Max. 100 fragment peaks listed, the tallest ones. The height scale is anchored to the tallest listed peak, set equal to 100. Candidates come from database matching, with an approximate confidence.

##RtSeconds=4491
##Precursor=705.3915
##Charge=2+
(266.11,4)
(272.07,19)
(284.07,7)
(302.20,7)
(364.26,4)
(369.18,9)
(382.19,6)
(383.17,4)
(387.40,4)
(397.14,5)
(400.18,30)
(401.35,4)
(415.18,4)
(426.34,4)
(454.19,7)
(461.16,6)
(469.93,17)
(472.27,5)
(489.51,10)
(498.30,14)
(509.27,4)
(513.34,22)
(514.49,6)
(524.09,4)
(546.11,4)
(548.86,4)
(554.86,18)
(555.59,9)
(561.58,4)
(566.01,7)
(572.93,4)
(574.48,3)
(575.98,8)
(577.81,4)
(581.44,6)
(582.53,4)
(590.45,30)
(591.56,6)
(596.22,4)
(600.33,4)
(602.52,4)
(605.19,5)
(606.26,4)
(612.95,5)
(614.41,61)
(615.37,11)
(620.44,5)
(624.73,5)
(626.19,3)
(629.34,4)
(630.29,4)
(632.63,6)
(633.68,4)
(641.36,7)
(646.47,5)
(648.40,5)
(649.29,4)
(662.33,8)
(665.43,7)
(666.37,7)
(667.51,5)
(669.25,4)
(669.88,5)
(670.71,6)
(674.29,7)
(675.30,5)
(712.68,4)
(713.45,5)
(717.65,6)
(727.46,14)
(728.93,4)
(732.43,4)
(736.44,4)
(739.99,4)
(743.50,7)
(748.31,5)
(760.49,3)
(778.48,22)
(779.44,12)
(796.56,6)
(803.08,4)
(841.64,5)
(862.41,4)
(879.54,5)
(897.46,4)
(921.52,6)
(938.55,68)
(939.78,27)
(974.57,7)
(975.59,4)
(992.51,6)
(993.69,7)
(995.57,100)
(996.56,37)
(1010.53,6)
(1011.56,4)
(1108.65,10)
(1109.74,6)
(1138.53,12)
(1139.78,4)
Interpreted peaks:
* 272.07 = y2 +PR
* 400.18 = y3 +Q
* 513.34 = y4 +I
* 614.41 = y5 +T
* 727.46 = y6 +L
* 938.55 = y8 +PN
* 469.93 = y8++
* 995.57 = y9 +G
* 498.30 = y9++
* 1108.65 = y10 +L
* 554.86 = y10++
* 590.45 = y11++ +A
* 302.20 = b3 +ETA
* 415.18 = b4 +L
* 472.27 = b5 +G
* 897.46 = b9
* 1010.53 = b10 +I
* 1138.53 = b11 +Q
* 382.19 = y3-H2O
* 921.52 = y8-NH3
* 489.51 = y9-H2O++
* 284.07 = b3-H2O
* 397.14 = b4-H2O
* 454.19 = b5-H2O
* 665.43 = b7-H2O
* 778.48 = b8-H2O
* 879.54 = b9-H2O
* 992.51 = b10-H2O
* 401.35 = y3 M+1
* 514.49 = y4 M+1
* 615.37 = y5 M+1
* 996.56 = y9 M+1
* 1011.56 = b10 M+1
* 1109.74 = y10 M+1
Top candidate: ETALGPNLTIQPR
Confidence: 99%
Modifications: none
Monoisotopic mass: 1408.7674 Da
Matched intensity: 62%
Backbone bonds with an ion: 9 of 12
Observed mass: 1408.768 Da
Order taken from the database: E1-T2, P6-N7, P12-R13

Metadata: The study's record names Triticum aestivum and [Pennisetum] glaucum subsp. monodii. Recorded for this sample: extract: total protein, SDS-PAGE pre-fractionated, in-gel tryptic digest. Digestion: trypsin. The spectra come from LTQ Orbitrap Elite, and fragmentation was by CID. The fragment scans are low resolution (about ±0.5 m/z).